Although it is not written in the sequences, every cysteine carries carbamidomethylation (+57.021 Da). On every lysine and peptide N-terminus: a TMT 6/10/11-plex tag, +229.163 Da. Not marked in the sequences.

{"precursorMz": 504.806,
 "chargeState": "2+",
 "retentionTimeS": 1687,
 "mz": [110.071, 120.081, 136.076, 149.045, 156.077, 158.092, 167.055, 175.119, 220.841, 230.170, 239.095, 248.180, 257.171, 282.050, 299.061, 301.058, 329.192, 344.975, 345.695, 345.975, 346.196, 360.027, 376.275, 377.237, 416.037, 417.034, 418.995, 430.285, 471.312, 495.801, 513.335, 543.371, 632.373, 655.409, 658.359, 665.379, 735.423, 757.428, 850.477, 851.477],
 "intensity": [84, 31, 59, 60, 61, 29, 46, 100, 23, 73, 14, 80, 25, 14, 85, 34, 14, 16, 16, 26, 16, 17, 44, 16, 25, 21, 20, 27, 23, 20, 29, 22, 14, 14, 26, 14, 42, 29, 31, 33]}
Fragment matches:
175.12 → y1 +R
632.37 → y6
377.24 → b1 +F
735.42 → b5
158.09 → y1-NH3
495.80 → precursor-H2O²⁺
120.08 → Imm-F
230.17 → tag ion
Potential peptides:
  FITSGVR | very likely, 90%
PTMs: only the fixed ones
Intensity explained: 24%
Bonds covered: 3 of 6
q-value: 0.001
Taxon: Oceanidesulfovibrio marinus
Observed mass: 1007.597 Da
Termini: one end was not made by the enzyme

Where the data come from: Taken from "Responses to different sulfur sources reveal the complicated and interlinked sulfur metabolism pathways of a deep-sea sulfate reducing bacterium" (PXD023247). The sample analysed here came from Oceanidesulfovibrio marinus. Conditions of this sample: run type: fraction series; strain: CS1; material: cells. Proteolysis: trypsin. Instrument used: Q Exactive Plus. Fragmentation used: HCD.